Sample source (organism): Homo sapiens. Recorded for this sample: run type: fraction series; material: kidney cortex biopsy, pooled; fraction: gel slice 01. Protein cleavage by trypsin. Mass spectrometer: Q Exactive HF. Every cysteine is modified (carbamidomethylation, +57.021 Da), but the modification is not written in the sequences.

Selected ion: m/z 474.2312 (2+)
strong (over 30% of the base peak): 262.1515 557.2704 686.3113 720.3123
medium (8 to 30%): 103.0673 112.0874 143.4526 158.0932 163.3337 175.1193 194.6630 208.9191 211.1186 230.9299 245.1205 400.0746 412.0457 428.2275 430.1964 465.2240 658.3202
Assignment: ARAEEESR
Chance of being right: 99%
Elemental formula: C36H62N14O16
Theoretical neutral mass: 946.4468 Da
Explained intensity: 78%
Cleavages seen: 5 of 7
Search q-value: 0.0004
Source protein: Plectin (PLEC, Q15149)
Protein positions: 1909-1916
Precursor neutral mass: 946.448 Da
Order taken from the database: A1-R2, A3-E4
Assignments: y2+ 262.1515; b6+ 686.3113; b5+ 557.2704; y6+ 720.3123; y1+ 175.1193; precursor-H2O++ 465.2240; b2-NH3+ 211.1186; y7-NH3++ 430.1964; b4+ 428.2275; a6+ 658.3202; imm. R-NH3 112.0874; y1-NH3+ 158.0932